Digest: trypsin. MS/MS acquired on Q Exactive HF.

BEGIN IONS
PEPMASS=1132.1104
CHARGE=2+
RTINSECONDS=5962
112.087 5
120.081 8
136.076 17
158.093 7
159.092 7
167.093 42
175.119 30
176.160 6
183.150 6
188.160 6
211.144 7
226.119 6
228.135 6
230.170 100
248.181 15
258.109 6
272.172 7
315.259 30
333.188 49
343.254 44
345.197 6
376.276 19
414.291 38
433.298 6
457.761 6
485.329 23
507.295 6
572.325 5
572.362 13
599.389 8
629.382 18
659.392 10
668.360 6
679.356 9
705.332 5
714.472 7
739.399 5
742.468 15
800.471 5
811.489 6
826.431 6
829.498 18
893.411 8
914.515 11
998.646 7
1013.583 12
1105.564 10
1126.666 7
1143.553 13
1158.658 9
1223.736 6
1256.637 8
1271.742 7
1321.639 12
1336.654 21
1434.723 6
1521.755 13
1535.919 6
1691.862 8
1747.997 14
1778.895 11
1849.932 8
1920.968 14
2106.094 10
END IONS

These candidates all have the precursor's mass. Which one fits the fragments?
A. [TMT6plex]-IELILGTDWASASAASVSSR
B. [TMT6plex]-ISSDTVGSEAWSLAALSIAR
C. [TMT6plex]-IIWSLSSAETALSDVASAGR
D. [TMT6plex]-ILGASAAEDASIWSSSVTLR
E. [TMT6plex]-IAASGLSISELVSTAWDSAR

E, namely [TMT6plex]-IAASGLSISELVSTAWDSAR.

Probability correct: 0.99
Identified fragments:
- 112.09: imm(R-NH3)
- 158.09: y1-NH3
- 159.09: imm(W)
- 175.12: y1
- 230.17: intact tag
- 315.26: a1
- 333.19: y3
- 343.25: b1
- 414.29: b2
- 485.33: b3
- 572.36: b4
- 629.38: b5
- 705.33: y6
- 714.47: a6
- 742.47: b6
- 811.49: b7-H2O
- 829.50: b7
- 893.41: y8
- 1105.56: y10
- 1158.66: b10
- 1271.74: b11
- 1321.64: y12
- 1434.72: y13
- 1521.76: y14
- 1691.86: y16
- 1778.90: y17
- 1849.93: y18
- 1920.97: y19